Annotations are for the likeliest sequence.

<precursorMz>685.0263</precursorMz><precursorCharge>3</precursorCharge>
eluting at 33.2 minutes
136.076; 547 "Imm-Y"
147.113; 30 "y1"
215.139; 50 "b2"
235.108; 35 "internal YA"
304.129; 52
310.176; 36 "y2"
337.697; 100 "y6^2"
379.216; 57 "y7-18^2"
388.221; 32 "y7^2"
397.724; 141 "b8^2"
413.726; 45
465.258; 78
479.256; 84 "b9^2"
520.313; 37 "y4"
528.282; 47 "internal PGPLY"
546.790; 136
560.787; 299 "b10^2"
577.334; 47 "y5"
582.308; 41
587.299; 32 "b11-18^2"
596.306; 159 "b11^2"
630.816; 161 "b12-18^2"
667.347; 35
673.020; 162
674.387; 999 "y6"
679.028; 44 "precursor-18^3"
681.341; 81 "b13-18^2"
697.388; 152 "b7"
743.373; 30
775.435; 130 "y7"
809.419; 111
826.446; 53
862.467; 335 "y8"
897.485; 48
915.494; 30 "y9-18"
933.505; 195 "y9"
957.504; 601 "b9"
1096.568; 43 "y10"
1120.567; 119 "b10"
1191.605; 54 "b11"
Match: LTGPKEAPYYASTPGPLYK (confidence 0.99)
Modifications: none
Elemental formula: C97H145N21O28
Precursor error: +0.1 ppm
Intensity explained: 86%
Measured neutral mass: 2052.057 Da
Stretches of unproven order: L1-T2, G3-A7, P16-L17

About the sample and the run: Experimental condition: run type: standard. Precursor fragmentation: HCD. Sample: chemically synthesised peptides.